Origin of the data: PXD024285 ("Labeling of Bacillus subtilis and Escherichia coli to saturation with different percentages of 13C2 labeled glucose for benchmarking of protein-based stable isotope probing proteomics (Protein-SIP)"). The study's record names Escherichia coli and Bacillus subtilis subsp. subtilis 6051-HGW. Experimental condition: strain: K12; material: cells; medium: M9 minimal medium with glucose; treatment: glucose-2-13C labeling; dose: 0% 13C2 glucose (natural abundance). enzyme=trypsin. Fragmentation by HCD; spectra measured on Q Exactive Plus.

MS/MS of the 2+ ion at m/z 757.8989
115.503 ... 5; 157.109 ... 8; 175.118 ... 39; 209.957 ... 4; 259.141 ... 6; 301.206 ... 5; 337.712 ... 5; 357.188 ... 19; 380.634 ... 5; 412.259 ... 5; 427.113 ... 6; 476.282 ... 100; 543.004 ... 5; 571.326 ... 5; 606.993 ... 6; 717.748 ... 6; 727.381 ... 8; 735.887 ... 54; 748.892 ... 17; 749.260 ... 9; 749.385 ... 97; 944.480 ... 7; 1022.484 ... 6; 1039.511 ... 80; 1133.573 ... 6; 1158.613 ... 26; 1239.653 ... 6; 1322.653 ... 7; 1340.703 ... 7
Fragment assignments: 175.118 [y1]; 476.282 [y4]; 944.480 [y9]; 1158.613 [y11]; 357.188 [b3]; 571.326 [b5]; 1039.511 [b10]; 1239.653 [b12]; 1340.703 [b13]; 157.109 [y1-H2O]; 259.141 [y2-NH3]; 1022.484 [b10-NH3]; 1322.653 [b13-H2O]; 748.892 [parent-H2O++]; 749.385 [parent-NH3++]
ID: RAEITPANADTVTR, fairly high, 90%
PTMs: none
Elemental formula: C62H107N21O23
Intensity explained: 77%
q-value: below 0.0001
Precursor neutral mass: 1513.783 Da
Order not fixed by the main ion series: R1-E3, I4-T5, P6-D10, T11-V12